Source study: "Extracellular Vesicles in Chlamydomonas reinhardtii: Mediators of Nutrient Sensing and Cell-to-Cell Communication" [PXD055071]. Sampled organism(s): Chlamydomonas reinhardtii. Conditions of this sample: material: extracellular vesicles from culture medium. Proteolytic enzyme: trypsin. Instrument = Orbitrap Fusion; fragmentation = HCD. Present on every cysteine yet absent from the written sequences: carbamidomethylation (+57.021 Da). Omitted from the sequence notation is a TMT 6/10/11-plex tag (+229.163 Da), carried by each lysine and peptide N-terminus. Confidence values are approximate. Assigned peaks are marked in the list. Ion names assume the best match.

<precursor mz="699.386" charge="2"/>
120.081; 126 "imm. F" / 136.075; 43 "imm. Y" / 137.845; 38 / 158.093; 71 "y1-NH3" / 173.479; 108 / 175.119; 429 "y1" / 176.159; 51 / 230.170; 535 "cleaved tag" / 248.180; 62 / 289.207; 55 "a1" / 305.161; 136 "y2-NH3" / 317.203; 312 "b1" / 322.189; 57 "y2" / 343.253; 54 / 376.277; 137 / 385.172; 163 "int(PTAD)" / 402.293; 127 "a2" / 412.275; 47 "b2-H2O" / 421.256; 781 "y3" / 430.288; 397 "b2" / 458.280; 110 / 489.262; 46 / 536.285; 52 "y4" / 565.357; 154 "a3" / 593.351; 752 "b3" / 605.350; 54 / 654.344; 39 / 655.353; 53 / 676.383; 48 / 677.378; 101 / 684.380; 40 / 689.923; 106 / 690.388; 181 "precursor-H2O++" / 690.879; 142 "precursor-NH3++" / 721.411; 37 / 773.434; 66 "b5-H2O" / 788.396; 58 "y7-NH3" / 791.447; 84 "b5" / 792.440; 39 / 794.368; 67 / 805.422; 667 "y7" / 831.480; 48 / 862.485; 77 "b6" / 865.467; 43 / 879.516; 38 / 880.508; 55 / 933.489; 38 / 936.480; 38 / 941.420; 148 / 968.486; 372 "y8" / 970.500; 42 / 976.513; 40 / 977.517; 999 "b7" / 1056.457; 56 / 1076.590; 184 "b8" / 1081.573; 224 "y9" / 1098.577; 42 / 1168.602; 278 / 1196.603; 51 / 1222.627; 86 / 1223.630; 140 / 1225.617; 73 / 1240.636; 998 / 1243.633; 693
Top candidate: SLYPTADVFR
Confidence in the match: 99%
Modified residues: only the fixed ones
Elemental formula: C62[13C]4H101N14[15N]O18
Bonds covered: 8 of 9
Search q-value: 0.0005